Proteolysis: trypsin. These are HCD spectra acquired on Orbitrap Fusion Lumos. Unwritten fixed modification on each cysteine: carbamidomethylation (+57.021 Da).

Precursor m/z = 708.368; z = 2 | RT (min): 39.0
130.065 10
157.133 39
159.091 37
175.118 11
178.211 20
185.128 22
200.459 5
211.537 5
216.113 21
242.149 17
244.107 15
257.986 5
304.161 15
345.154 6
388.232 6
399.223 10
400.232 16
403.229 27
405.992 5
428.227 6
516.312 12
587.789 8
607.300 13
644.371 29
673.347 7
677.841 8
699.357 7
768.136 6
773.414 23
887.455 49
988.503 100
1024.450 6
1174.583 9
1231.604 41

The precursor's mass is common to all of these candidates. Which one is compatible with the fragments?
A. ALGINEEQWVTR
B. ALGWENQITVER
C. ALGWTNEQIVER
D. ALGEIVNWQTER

The answer is C. Matched b and y ion counts: 6 for A, 10 for B, 14 for C and 7 for D.

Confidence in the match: high
Annotation:
mz,ion
988.503,y(8)
887.455,y(7)
1231.604,y(10)
157.133,a(2)
159.091,immonium W
644.371,y(5)
403.229,y(3)
773.414,y(6)
185.128,b(2)
216.113,int GW-CO
242.149,b(3)
400.232,a(4)
304.161,y(2)
244.107,int GW
607.300,y(10)-H2O^2
516.312,y(4)
175.118,y(1)
1174.583,y(9)
587.789,y(9)^2
699.357,precursor-H2O^2
428.227,b(4)
345.154,int GWT